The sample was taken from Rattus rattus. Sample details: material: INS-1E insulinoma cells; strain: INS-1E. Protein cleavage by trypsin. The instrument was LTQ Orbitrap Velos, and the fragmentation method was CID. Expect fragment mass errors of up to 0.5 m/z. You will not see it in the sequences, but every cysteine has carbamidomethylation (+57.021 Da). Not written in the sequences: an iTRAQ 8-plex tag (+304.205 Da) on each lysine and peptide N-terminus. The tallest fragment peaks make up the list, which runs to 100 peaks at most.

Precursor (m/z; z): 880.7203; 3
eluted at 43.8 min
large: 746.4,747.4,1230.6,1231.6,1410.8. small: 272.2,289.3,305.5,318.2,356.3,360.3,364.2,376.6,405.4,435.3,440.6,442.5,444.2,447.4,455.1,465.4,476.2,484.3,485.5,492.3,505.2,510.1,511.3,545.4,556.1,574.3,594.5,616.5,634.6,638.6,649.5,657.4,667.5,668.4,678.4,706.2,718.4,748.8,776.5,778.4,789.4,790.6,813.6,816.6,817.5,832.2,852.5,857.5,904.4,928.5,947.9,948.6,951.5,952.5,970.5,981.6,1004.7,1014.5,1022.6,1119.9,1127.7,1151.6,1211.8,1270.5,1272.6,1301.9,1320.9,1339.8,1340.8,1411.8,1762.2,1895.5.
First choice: CSDSQSLEGAAPEEEPCAENR
ID confidence: 0.90
Mods: only the fixed ones
Calculated mass: 2639.1382 Da
Error: +0.3 ppm
Intensity explained: 51%
Bonds covered: 8 of 20
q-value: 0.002
Residues whose order the peaks leave open: S2-D3, S4-E8, G9-A10, P12-E13, P16-E19, N20-R21
Explained peaks:
mz,ion
272.2,y2-NH3
289.3,y2
465.4,b1
667.5,b3
668.4,b3 isotope
746.4,y6
857.5,y7-H2O
947.9,b15++
951.5,b6-H2O
952.5,b6-NH3
1004.7,y8
1211.8,b8
1230.6,y10
1231.6,y10 isotope
1339.8,b10
1410.8,b11